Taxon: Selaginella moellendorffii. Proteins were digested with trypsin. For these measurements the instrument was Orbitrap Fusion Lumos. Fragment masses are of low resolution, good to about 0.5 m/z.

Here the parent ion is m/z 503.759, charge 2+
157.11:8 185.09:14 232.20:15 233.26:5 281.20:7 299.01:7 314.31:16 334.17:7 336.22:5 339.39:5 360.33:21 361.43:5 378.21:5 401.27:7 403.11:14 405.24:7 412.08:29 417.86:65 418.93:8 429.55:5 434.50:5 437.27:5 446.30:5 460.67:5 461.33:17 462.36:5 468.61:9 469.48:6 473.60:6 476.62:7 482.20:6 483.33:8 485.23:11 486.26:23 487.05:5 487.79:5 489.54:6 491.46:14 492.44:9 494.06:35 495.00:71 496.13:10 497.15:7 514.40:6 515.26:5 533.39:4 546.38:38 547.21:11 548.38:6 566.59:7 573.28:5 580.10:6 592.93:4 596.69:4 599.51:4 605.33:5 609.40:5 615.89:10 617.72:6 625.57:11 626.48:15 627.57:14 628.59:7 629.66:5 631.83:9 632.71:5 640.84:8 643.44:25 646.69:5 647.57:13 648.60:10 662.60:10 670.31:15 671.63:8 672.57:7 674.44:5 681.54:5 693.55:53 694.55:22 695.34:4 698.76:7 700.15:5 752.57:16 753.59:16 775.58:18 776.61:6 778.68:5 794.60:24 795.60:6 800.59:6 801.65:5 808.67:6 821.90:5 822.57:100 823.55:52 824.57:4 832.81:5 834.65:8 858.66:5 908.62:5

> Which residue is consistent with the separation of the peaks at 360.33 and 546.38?
Spacing 186.05 -> tryptophan (W), residue mass 186.08.

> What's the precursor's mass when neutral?
The value is 1005.503 Da, the product of (m/z − 1.00728) and 2.

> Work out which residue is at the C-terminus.
Arginine [R].

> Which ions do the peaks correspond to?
{"y2 +GR": 232.20, "y3 +Q": 360.33, "y4 +W": 546.38, "y5 +F": 693.55, "y6 +E": 822.57, "y6++": 412.08, "y7++ +I": 468.61, "b2 +AI": 185.09, "b3 +E": 314.31, "b4 +F": 461.33, "b5 +W": 647.57, "b6 +Q": 775.58, "a2 or y1-H2O": 157.11, "parent-H2O++": 495.00, "y3 iso1": 361.43, "b4 iso1": 462.36, "y4 iso1": 547.21, "y5 iso1": 694.55, "b6 iso1": 776.61, "y6 iso1": 823.55}

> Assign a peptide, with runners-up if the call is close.
AIEFWQGR [0.99]